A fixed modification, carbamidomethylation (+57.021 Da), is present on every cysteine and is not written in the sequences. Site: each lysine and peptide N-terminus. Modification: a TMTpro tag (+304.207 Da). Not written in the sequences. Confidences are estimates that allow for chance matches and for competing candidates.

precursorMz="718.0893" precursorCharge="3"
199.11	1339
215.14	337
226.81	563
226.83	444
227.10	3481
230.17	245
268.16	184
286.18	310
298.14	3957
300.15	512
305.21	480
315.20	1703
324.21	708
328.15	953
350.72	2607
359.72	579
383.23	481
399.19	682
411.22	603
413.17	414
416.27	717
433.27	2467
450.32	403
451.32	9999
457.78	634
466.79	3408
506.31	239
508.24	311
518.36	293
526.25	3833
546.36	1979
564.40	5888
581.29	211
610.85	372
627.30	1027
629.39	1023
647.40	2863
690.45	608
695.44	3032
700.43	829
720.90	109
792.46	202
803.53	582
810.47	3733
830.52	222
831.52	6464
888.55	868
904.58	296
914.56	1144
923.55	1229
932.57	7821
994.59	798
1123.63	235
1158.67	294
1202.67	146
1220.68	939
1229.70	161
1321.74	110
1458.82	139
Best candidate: QITAITPEALDMLK
P(correct): 99%
Mods: only the fixed ones | Chemical formula: C84[13C]14H168N18[15N]4O28S | Calculated mass: 2151.2470 Da | Precursor mass error: -0.4 ppm | Source protein: Acetoacetate metabolism regulatory protein atoC (atoC, Q6MMW8) | Location: 344-357 | Residues whose order the peaks leave open: A4-I5
Matched peaks: {"y1": 451.32, "b6": 932.57, "b5": 831.52, "y2": 564.40, "internal PEA": 298.14, "internal PEALD": 526.25, "y4": 810.47, "internal PE": 227.10, "y3": 695.44, "b3": 647.40, "b1": 433.27, "b2": 546.36, "internal TP": 199.11, "y5": 923.55, "b6-H2O": 914.56, "b3-H2O": 629.39, "internal TPE": 328.15, "y8": 1220.68, "b4-H2O": 700.43, "y6": 994.59, "internal TPEA": 399.19, "internal PEAL": 411.22, "a5": 803.53, "internal ALD": 300.15, "internal AITP": 383.23, "tag ion": 305.21, "y8++": 610.85, "internal IT": 215.14, "internal ITA": 286.18, "a6": 904.58, "b8": 1158.67, "a2": 518.36, "y7": 1123.63, "y4-H2O": 792.46, "internal ITA-H2O": 268.16, "b9": 1229.70, "y8-H2O": 1202.67, "y9": 1321.74}

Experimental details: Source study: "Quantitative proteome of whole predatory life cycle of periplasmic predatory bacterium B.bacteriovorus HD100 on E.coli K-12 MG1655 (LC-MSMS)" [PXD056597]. The sample comes from Bdellovibrio bacteriovorus HD100. Sample details: strain: HD100 and K-12 MG1655; material: cell pellet; genotype: wild type; medium: Ca/HEPES buffer. Enzyme used for proteolysis: trypsin. What were the spectra measured on? Orbitrap Fusion Lumos.